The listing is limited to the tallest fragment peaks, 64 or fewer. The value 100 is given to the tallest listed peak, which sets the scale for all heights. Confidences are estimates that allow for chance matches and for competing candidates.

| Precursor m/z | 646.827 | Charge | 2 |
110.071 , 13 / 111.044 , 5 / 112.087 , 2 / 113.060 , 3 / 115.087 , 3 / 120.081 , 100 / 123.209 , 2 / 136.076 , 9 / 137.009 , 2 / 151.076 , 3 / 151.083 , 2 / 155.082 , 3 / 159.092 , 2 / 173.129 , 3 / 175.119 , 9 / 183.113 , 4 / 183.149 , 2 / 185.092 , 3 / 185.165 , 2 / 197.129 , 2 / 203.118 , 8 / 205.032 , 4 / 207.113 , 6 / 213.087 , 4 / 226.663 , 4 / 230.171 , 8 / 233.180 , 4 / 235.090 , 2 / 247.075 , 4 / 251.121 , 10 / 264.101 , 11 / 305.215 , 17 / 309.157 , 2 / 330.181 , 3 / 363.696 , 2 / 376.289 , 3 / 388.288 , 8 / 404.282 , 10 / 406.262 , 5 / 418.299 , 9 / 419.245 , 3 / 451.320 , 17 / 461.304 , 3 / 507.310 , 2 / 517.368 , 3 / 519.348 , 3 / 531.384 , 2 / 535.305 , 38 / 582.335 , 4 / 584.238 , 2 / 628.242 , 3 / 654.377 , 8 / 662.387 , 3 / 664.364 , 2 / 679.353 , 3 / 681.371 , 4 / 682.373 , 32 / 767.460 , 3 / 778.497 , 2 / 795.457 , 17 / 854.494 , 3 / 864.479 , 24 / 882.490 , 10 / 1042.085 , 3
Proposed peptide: [+304.2071]-TEFLSFMN (prob. 98%)
PTMs: a TMTpro tag on the N-terminus; Molecular formula: C53[13C]7H90N10[15N]2O17S; Intensity explained: 56%; Bond coverage: 6 of 7; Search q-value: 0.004; Protein match: Protein S100-A11 (S100A11, P31949); Protein positions: 37-44; Protein's organism: Homo sapiens; Precursor neutral mass: 1291.639 Da; Termini: one end was not made by the enzyme
Marked peaks: y2 at 264.101; b1 at 406.262; b2 at 535.305; b3 at 682.373; b4 at 795.457; b5 at 882.490; y2-NH3 at 247.075; b3-H2O at 664.364; b5-H2O at 864.479; a2 at 507.310; a3 at 654.377; a4 at 767.460; a5 at 854.494; imm. F at 120.081; intact tag at 305.215

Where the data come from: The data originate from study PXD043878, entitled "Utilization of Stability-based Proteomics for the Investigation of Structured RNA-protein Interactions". Sample origin: Homo sapiens. Recorded for this sample: strain: LNCaP; material: nuclear lysate. Digestion was done with trypsin. Spectra from Orbitrap Exploris 480, fragmentation method HCD.